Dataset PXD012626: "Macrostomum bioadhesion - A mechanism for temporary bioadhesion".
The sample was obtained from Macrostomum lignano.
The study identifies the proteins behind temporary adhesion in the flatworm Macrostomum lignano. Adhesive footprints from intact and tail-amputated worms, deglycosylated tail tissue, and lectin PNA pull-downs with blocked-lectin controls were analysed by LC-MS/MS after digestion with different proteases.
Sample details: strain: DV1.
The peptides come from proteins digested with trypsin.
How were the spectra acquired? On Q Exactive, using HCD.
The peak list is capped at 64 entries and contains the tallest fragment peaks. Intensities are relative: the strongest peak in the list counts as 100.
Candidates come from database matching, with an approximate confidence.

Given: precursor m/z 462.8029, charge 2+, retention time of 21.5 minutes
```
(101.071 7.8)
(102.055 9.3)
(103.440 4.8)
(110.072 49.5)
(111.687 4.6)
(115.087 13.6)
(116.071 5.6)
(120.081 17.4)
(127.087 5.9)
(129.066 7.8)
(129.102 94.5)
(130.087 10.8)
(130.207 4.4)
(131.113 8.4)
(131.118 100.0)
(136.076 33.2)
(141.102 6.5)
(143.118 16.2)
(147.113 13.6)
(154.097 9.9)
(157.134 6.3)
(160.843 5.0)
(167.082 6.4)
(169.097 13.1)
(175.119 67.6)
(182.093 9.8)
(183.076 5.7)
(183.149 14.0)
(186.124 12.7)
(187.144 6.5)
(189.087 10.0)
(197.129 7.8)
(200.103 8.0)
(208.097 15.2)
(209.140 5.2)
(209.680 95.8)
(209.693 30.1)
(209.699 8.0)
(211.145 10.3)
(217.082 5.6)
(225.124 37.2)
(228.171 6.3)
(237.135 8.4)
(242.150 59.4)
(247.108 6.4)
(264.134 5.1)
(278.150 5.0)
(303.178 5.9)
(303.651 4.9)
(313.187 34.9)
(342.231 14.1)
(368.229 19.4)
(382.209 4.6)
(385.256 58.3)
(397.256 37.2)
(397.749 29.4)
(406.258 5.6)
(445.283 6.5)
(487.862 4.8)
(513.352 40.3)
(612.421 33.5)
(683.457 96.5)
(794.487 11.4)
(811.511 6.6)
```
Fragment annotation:
mz,ion
175.119,y1
385.256,y3
513.352,y4
612.421,y5
683.457,y6
342.231,y6²⁺
811.511,y7
406.258,y7²⁺
242.150,b2
313.187,b3
368.229,y3-NH3
794.487,y7-NH3
397.749,y7-NH3²⁺
225.124,b2-NH3
101.071,Imm-Q
Candidate: LQAVKPLR (0.99)
PTMs: none | Error: -0.4 ppm | Explained intensity: 40% | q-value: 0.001 | Precursor neutral mass: 923.591 Da